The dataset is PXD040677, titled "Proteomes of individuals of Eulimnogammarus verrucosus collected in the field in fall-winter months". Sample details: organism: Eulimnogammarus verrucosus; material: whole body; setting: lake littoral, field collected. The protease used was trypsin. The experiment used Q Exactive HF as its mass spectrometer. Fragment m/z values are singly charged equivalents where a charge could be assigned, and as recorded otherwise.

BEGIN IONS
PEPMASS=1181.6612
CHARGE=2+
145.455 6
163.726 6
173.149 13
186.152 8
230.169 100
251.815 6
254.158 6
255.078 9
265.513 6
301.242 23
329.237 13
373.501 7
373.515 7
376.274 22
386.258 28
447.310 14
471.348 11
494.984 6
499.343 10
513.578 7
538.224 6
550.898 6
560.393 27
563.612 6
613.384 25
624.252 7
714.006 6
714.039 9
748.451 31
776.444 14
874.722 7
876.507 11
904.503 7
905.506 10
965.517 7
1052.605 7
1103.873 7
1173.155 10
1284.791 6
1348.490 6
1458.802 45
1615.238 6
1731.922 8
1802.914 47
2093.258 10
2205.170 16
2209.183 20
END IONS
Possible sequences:
  (tmt)-VGINYQPPTVVPNGDLAK(tmt), carrying a sodium ion in place of a proton (+21.982 Da) at an undetermined site - high, 90%
Measured neutral mass: 2361.308 Da
Peak annotations:
230.169: intact tag
301.242: a1+
329.237: b1+
376.274: y1+
386.258: b2+
447.310: y2+
471.348: a3+
499.343: b3+
560.393: y3+
613.384: b4+
748.451: a5+
776.444: b5+
876.507: a6+
904.503: b6+
965.517: y7+
1458.802: y12+
1731.922: y14-H2O+
1802.914: b15+